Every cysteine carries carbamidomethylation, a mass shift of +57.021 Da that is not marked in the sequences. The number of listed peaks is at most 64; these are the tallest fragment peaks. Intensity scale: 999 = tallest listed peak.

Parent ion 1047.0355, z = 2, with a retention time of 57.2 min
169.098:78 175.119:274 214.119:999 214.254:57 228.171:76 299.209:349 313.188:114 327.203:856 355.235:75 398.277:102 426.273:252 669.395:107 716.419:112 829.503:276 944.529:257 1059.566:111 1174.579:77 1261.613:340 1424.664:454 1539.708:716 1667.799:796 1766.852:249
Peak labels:
mz,ion
175.119,y1
716.419,y5
829.503,y6
944.529,y7
1059.566,y8
1174.579,y9
1261.613,y10
1424.664,y11
1539.708,y12
1667.799,y13
1766.852,y14
214.119,b3
327.203,b4
426.273,b5
669.395,b7
299.209,a4
398.277,a5
228.171,int(VK)
355.235,int(AALV)
Match: AAALVKDYSDDDIWNLKR
Assignment confidence: near certain
PTMs: none | Elemental formula: C93H145N25O30 | Calculated mass: 2092.0589 Da | Error: -1.2 ppm | Matched intensity: 96% | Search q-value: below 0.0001 | Order not shown by the fragments: W14-K17

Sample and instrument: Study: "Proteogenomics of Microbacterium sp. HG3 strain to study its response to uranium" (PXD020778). The specimen is from Microbacterium sp. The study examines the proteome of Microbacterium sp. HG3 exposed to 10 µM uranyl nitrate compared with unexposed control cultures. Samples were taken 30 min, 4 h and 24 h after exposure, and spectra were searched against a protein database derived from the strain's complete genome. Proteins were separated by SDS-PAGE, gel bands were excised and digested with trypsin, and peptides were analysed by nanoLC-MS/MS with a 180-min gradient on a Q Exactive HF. Conditions of this sample: strain: HG3. Digestion of the proteins employed trypsin. These spectra were measured on Q Exactive HF.